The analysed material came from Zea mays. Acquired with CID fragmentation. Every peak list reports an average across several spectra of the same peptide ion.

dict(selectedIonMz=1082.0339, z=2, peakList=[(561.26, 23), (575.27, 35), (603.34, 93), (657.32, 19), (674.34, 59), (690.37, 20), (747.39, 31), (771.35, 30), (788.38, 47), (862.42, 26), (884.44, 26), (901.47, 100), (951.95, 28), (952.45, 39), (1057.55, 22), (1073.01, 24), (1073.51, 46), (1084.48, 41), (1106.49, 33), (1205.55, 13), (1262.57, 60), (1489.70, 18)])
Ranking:
1. IFGQEVNIGVEDN[+0.9840]GSPPVYK - 99%
Elemental formula: C97H147N23O33
Explained intensity: 90%
Bond coverage: 11 of 19
From protein: Chorismate mutase 1, chloroplastic (CM1, B4FNK8)
Position in protein: 262-281
Species: Zea mays
Residues the ladder does not order: I1-F2, G3-E5, E11-D12, P16-K20
Labelled peaks: [(603.34, "y5"), (690.37, "y6"), (747.39, "y7"), (862.42, "y8"), (1106.49, "y10"), (1205.55, "y11"), (1262.57, "y12"), (1489.70, "y14"), (951.95, "y18^2"), (575.27, "b5"), (674.34, "b6"), (788.38, "b7"), (901.47, "b8"), (1057.55, "b10"), (771.35, "b7-NH3"), (884.44, "b8-NH3"), (1073.01, "parent-H2O^2"), (1073.51, "parent-NH3^2"), (952.45, "y18^2+i")]